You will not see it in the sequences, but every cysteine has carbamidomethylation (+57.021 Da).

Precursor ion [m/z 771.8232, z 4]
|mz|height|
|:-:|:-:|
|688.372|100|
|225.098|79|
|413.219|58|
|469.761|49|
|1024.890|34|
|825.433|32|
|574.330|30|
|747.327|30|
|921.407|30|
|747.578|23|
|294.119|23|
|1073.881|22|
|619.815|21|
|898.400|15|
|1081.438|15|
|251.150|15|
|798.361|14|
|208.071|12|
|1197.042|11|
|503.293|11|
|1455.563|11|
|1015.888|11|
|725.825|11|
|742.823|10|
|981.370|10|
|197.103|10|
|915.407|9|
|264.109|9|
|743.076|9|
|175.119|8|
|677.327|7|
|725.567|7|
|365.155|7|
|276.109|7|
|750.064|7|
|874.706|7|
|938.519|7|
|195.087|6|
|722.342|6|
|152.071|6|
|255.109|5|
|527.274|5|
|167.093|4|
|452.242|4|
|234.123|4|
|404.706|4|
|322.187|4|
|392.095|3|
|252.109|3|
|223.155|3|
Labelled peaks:
175.12 y1 +R
503.29 y4 +TNL
574.33 y5 +A
688.37 y6 +N
825.43 y7 +H
413.22 y7++
938.52 y8 +L
469.76 y8++
527.27 y9++ +D
619.82 y12++ +GGA
677.33 y13++ +D
1197.04 y21++
798.36 y21+++
898.40 y24+++ +AND
750.06 y26++++ +HS(+79.97)
225.10 b2 +SH
392.10 b3 +S(+79.97)
1073.88 b19++
404.71 y7-NH3++
294.12 b3-H3PO4
365.16 b4-H3PO4
1024.89 b19-H3PO4++
1081.44 b20-H3PO4++
197.10 a2
747.33 p-H3PO4++++
223.16 int(LH-CO)
251.15 int(LH)
252.11 int(HN)
747.58 p-H3PO4++++ 13C
Putative peptide: SHS(+79.97)ANDSEEFFREDDGGADLHNATNLR
Assignment confidence: almost certain
PTMs: phosphorylation on S3
Calculated monoisotopic mass: 3083.2643 Da
Error: -0.2 ppm
Matched intensity: 78%
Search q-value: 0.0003
Species: Homo sapiens

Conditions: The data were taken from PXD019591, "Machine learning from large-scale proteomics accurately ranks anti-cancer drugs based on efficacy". The sample comes from Homo sapiens. Sample conditions: material: cancer cell line. Protein cleavage by trypsin. Data were collected on Q Exactive Plus.